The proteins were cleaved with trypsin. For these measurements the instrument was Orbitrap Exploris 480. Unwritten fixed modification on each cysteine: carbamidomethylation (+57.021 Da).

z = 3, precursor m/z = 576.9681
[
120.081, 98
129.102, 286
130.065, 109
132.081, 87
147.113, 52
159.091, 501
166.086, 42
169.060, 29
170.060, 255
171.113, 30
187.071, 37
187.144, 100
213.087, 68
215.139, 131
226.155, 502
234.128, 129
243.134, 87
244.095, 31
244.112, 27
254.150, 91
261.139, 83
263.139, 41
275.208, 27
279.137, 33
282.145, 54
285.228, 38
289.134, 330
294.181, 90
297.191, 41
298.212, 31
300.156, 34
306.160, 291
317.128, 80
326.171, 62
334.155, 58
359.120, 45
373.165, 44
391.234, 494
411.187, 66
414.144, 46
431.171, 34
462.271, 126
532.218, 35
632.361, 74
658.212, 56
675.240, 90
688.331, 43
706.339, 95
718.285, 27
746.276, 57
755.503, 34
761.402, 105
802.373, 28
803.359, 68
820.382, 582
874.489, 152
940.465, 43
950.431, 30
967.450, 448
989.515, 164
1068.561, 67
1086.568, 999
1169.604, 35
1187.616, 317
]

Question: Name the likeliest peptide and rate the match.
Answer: EGIEITPDLEDELKK
Confidence: confident, 99%

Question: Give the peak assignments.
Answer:
y1 147.113
y2 275.208
y5 632.361
y6 761.402
y7 874.489
y8 989.515
y9 1086.568
y10 1187.616
b2 187.071
b3 300.156
y1-H2O 129.102
y9-H2O 1068.561
y10-H2O 1169.604
b2-H2O 169.060
b3-H2O 282.145
b4-H2O 411.187
PDL internal 326.171
Another precursor seems to contribute: WFNEDAPKF (2+), giving y1 166.086, y2 294.181, b2 334.155, y3 391.234, y4 462.271, y6 706.339, y7 820.382, y8 967.450